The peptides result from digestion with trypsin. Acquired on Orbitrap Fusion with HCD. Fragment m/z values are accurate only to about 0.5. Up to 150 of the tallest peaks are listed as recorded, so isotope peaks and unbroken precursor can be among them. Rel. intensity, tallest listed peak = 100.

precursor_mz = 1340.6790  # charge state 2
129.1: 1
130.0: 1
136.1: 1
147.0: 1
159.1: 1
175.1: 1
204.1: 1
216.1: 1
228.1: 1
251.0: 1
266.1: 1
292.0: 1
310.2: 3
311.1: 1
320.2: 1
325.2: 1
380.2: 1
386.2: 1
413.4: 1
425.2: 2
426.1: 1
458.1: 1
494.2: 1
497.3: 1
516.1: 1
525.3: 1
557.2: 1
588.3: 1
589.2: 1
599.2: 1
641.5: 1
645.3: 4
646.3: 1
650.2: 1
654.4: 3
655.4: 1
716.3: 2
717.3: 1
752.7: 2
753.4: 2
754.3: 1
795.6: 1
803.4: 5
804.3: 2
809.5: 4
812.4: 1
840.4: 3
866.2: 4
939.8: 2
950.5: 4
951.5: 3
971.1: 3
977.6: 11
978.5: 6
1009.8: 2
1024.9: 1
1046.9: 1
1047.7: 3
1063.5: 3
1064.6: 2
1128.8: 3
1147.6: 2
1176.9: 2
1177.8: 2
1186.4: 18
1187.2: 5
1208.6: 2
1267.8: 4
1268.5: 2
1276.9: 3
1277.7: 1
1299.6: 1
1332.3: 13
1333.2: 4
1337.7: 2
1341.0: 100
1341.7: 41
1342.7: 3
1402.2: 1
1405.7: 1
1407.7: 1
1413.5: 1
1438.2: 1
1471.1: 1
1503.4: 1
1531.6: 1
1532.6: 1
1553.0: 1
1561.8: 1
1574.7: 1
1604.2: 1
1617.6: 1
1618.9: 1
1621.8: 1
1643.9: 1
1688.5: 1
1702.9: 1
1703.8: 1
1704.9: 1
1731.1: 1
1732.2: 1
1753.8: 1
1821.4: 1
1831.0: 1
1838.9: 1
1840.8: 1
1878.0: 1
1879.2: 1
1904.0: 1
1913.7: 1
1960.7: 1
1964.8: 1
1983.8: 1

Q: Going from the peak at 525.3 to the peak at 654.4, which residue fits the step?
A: The match is glutamate (E): gap 129.1, residue mass 129.0.

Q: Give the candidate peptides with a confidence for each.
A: RVGLVEWHPTTNNILFSAGYDYK (prob. 99%)

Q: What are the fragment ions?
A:
- y1, 147.0
- y2, 310.2
- y3, 425.2
- y4, 588.3
- y5, 645.3
- y6, 716.3
- y7, 803.4
- y8, 950.5
- y9, 1063.5
- y15, 1703.8
- b5, 525.3
- b6, 654.4
- b7, 840.4
- b8, 977.6
- b14^2, 809.5
- b15^2, 866.2
- b16, 1878.0
- b20^2, 1128.8
- b21^2, 1186.4
- b22^2, 1267.8
- a2, 228.1
- a5, 497.3
- a7, 812.4
- a10, 1147.6
- imm. Y, 136.1
- imm. W, 159.1
- y3 13C, 426.1
- y5 13C, 646.3
- b6 13C, 655.4
- y6 13C, 717.3
- y7 13C, 804.3
- y8 13C, 951.5
- b8 13C, 978.5
- y9 13C, 1064.6
- y15 13C, 1704.9

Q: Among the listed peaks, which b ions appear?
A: b5, b6, b7, b8, b14, b15, b16, b20, b21 and b22.

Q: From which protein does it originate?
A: Coronin-2B (Coro2b, Q8BH44), residues 139 to 161.

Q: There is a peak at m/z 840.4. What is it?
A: m/z 840.4 corresponds to b7, i.e. the first 7 residues (RVGLVEW), charge 1+.

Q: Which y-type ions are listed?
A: y1, y2, y3, y4, y5, y6, y7, y8, y9 and y15.